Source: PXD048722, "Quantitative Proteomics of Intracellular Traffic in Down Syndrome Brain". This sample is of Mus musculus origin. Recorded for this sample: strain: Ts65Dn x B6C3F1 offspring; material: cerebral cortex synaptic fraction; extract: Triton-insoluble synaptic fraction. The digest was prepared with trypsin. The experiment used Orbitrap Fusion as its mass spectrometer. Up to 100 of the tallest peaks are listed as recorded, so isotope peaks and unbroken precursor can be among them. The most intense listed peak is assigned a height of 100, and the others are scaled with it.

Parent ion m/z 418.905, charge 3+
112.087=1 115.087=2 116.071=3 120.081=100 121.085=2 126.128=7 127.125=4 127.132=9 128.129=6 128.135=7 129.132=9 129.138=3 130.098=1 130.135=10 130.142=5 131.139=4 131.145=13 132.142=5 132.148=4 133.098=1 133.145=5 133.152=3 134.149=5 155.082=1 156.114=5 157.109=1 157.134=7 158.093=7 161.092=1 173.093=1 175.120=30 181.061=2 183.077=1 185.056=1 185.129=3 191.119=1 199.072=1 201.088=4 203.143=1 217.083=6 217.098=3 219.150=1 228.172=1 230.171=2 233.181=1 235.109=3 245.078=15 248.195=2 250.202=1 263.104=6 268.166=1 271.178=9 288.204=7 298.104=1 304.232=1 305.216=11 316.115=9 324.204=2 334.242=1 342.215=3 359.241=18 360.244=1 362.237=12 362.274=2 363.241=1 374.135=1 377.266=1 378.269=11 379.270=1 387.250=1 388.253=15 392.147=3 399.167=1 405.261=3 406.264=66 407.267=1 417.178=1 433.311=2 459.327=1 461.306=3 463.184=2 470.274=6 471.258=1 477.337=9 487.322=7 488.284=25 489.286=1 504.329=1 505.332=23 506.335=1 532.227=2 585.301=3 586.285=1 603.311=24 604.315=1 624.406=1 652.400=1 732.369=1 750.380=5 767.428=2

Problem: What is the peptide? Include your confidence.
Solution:
1) (+304.21)-TVFDEAIR (confidence 99%)

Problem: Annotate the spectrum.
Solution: R-17 immonium 112.087; F immonium 120.081; F immonium M+1 121.085; tag reporter 126.128; tag reporter 127.125; tag reporter 127.132; tag reporter 128.129; tag reporter 128.135; tag reporter 129.132; tag reporter 129.138; tag reporter 130.135; tag reporter 130.142; tag reporter 131.139; tag reporter 131.145; tag reporter 132.142; tag reporter 132.148; tag reporter 133.145; tag reporter 133.152; tag reporter 134.149; y1-18 157.109; internal-AI-28 157.134; y1-17 158.093; internal-EA-28 173.093; y1 175.120; internal-EA-18 183.077; internal-AI 185.129; internal-EA 201.088; internal-DE-28 217.083; internal-FD-28 235.109; internal-DE 245.078; internal-FD 263.104; y2-17 271.178; y2 288.204; internal-DEA-18 298.104; cleaved tag 305.216; internal-DEA 316.115; y3-17 342.215; y3 359.241; y3 M+1 360.244; internal-FDE-18 374.135; a1 378.269; a1 M+1 379.270; internal-FDE 392.147; b1 406.264; b1 M+1 407.267; internal-FDEA 463.184; y4-18 470.274; y4-17 471.258; a2 477.337; b2-18 487.322; y4 488.284; y4 M+1 489.286; b2 505.332; b2 M+1 506.335; y5-18 585.301; y5-17 586.285; y5 603.311; y5 M+1 604.315; a3 624.406; b3 652.400; y6-18 732.369; y6 750.380; b4 767.428